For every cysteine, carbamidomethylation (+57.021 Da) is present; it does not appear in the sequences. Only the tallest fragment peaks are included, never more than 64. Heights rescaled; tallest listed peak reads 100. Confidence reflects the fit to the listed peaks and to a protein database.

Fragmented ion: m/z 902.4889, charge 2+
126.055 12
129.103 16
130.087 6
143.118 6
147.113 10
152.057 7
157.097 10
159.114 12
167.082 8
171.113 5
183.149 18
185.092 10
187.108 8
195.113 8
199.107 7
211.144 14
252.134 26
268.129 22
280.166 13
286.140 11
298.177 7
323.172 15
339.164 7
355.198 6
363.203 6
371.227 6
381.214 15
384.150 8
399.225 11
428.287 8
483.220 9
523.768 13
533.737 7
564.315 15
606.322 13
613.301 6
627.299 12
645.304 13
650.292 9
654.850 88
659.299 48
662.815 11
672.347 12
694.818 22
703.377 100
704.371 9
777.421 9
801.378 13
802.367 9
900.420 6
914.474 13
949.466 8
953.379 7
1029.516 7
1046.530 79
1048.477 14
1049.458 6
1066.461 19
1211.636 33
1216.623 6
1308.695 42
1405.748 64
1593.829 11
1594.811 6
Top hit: IPSTPPPTVLEAQNSPR (confidence 0.99)
PTMs: none | Chemical formula: C79H130N22O26 | Theoretical neutral mass: 1802.9527 Da | Intensity explained: 52% | Protein match: Golgin subfamily A conserved domain-containing protein (golg-2, Q19989) | Precursor neutral mass: 1802.963 Da
Explained peaks: 672.347: y6 | 801.378: y7 | 914.474: y8 | 1211.636: y11 | 606.322: y11++ | 1308.695: y12 | 654.850: y12++ | 1405.748: y13 | 703.377: y13++ | 1593.829: y15 | 211.144: b2 | 298.177: b3 | 399.225: b4 | 280.166: b3-H2O | 381.214: b4-H2O | 183.149: a2 | 371.227: a4 | 157.097: internal PS-CO | 167.082: internal PS-H2O | 171.113: internal TP-CO | 185.092: internal PS | 195.113: internal PP | 199.107: internal TP | 268.129: internal PST-H2O | 286.140: internal PST

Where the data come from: Organisms in this study: Caenorhabditis elegans and Homo sapiens. The protein sample was treated with trypsin for digestion. Measured on Q Exactive HF (HCD).